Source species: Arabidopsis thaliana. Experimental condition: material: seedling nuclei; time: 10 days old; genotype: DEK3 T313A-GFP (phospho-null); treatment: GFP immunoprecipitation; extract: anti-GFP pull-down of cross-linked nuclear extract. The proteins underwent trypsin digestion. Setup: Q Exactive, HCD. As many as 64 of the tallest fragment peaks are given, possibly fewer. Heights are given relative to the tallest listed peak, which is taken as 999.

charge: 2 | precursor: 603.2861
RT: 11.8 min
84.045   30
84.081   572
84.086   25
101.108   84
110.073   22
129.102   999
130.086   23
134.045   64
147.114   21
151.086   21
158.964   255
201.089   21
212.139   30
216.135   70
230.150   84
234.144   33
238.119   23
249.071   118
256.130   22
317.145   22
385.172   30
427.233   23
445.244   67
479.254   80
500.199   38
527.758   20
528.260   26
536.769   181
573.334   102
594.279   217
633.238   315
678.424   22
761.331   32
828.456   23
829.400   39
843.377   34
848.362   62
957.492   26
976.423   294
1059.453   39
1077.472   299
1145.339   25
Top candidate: KTGASKPSAEDD [0.99]
PTMs: none; Monoisotopic mass: 1204.5572 Da; Precursor error: +0.4 ppm; Bonds covered: 8 of 11; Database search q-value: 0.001; Species: Arabidopsis thaliana; Measured neutral mass: 1204.558 Da
What each peak is: imm E-H2O (84.05); imm K-NH3 (84.08); a1 (101.11); y1 (134.05); internal AE (201.09); b2-H2O (212.14); internal SK (216.14); b2 (230.15); internal PSA-H2O (238.12); y2 (249.07); internal PSA (256.13); internal TGAS (317.15); internal PSAE (385.17); b5-H2O (427.23); b5 (445.24); b10(2+) (479.25); internal PSAED (500.20); b11-H2O(2+) (527.76); b11-NH3(2+) (528.26); b11(2+) (536.77); b6 (573.33); prec-H2O(2+) (594.28); y6 (633.24); y7 (761.33); b9 (828.46); y8 (848.36); b10 (957.49); y10 (976.42); y11-H2O (1059.45); y11 (1077.47)